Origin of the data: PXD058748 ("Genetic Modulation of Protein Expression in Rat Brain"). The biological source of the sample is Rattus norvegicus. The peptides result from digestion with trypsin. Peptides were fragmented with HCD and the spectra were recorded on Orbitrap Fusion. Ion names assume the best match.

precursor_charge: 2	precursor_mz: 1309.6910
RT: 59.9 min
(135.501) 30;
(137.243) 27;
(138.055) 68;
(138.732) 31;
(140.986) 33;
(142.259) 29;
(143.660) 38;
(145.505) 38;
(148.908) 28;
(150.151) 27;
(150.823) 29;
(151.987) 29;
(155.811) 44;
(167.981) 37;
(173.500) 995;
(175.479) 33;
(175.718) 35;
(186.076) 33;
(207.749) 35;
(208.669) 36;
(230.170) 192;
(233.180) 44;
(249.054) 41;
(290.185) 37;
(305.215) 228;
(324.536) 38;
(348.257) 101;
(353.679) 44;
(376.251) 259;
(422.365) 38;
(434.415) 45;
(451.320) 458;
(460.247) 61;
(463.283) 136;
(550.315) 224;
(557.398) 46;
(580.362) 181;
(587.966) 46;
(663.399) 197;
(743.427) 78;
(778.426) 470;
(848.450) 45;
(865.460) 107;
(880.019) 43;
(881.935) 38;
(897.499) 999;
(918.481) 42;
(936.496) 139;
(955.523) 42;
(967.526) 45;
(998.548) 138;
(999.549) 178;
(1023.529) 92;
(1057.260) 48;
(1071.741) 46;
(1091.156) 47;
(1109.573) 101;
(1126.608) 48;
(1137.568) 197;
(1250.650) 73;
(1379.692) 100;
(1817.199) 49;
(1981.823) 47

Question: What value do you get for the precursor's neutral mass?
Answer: In daltons, 2617.367, from (m/z − 1.00728) × 2.

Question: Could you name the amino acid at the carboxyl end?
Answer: K, that is, lysine.

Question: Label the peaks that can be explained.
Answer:
y1+ +K[+304.2071]	451.32
y2+ +E	580.36
y3+ +Y	743.43
y5+ +PG	897.50
y6+ +T	998.55
y7+ +Q	1126.61
b1+ +[+304.2071]-A	376.25
b2+ +S	463.28
b3+ +S	550.32
b4+ +I	663.40
b5+ +D	778.43
b6+ +S	865.46
b7+ +A	936.50
b8+ +S	1023.53
b9+ +N	1137.57
b10+ +I	1250.65
b11+ +E	1379.69
y7-NH3+	1109.57
b7-H2O+	918.48
a1+	348.26
intact tag	305.22

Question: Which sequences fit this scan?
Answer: [+304.2071]-ASSIDSASNIELQTPGYEK[+304.2071] (0.99)

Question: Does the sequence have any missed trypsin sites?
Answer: Zero missed sites.

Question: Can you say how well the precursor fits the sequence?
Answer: Error in ppm: -2.2 (calculated m/z 1309.6939).

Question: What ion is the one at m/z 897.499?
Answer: Ion: y5+. m/z: 897.499. Corresponds to the last 5 residues (PGYEK), charge 1+.

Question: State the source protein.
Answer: Lipopolysaccharide-responsive and beige-like anchor protein (Lrba, A0A0G2JYR4), residues 998 to 1016.